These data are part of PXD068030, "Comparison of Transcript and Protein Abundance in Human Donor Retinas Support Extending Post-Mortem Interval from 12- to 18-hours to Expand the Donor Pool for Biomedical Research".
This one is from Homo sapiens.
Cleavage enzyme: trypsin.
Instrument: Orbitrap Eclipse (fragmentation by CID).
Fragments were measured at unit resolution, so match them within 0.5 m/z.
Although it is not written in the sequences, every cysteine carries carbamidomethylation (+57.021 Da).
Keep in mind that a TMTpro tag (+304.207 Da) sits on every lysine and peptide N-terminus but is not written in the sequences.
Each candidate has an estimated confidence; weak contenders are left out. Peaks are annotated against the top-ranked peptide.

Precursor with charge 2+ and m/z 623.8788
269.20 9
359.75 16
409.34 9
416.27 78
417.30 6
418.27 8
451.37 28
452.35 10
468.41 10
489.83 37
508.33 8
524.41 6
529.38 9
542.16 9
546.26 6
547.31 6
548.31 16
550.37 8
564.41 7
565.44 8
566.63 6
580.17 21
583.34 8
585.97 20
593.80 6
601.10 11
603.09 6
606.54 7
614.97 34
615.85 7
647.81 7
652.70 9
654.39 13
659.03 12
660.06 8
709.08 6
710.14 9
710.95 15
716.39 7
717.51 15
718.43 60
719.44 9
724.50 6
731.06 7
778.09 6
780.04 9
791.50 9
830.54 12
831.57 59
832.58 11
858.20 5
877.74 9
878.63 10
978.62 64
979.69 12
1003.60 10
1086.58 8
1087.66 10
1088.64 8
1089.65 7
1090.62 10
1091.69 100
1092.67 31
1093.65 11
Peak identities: 269.20 = y2; 416.27 = y3; 417.30 = y3 iso1; 529.38 = y4; 548.31 = b3; 614.97 = p-H2O^2+; 718.43 = b5; 719.44 = b5 iso1; 831.57 = b6; 832.58 = b6 iso1; 978.62 = b7; 979.69 = b7 iso1; 1091.69 = b8; 1092.67 = b8 iso1
Assignment: ATAAVIFLH [very high, 98%]
Mods: only the fixed ones
Formula: C53[13C]7H96N12[15N]2O14
Monoisotopic mass: 1245.7406 Da
Matched intensity: 50%
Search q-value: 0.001
Source protein: Acyl-protein thioesterase 1 (LYPLA1, O75608)
Specificity: one end was not made by the enzyme
Stretches of unproven order: A1-A3, A4-V5